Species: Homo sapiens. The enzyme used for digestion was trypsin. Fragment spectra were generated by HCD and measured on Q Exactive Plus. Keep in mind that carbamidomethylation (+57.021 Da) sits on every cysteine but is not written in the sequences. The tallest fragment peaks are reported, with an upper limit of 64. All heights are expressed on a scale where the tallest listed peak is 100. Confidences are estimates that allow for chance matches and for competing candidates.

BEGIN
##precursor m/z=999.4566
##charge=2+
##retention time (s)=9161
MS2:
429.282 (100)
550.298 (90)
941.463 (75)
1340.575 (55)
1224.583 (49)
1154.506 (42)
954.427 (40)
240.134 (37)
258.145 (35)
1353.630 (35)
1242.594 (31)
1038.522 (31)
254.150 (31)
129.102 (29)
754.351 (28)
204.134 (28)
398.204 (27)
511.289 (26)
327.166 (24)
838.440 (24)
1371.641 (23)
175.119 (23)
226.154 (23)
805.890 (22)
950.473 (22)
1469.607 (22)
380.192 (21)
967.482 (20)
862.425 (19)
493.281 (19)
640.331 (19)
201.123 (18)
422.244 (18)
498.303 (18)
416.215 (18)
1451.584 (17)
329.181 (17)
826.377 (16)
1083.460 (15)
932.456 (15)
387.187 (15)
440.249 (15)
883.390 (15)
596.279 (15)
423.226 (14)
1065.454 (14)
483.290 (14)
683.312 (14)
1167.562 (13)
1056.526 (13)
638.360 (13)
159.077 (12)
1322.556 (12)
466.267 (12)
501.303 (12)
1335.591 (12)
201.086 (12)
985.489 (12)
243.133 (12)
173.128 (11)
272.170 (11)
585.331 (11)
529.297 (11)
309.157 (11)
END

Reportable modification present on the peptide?
Yes; phosphorylation on S16.

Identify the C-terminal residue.
K, lysine.

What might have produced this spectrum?
ASLGSLEGEAEAEASS(+79.97)PKGK
Conf.: very high

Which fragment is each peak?
204.134 [y2 +GK] | 429.282 [y4 +PK] | 596.279 [y5 +S(+79.97)] | 683.312 [y6 +S] | 754.351 [y7 +A] | 883.390 [y8 +E] | 954.427 [y9 +A] | 1083.460 [y10 +E] | 1154.506 [y11 +A] | 1340.575 [y13 +GE] | 1469.607 [y14 +E] | 159.077 [b2 +AS] | 329.181 [b4 +LG] | 416.215 [b5 +S] | 529.297 [b6 +L] | 129.102 [y1-H2O] | 498.303 [y5-H3PO4] | 585.331 [y6-H3PO4] | 985.489 [y10-H3PO4] | 1065.454 [y10-H2O] | 1056.526 [y11-H3PO4] | 1242.594 [y13-H3PO4] | 1322.556 [y13-H2O] | 1371.641 [y14-H3PO4] | 254.150 [b3-H2O] | 398.204 [b5-H2O] | 511.289 [b6-H2O] | 640.331 [b7-H2O] | 501.303 [a6] | 950.473 [precursor-H3PO4++] | 173.128 [int SL-CO] | 201.086 [int EA] | 201.123 [int SL] | 226.154 [int PK] | 240.134 [int SLG-H2O] | 243.133 [int LE] | 258.145 [int SLG] | 387.187 [int GSLE]

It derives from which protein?
Neuroblast differentiation-associated protein AHNAK (AHNAK, Q09666), residues 5748 to 5767.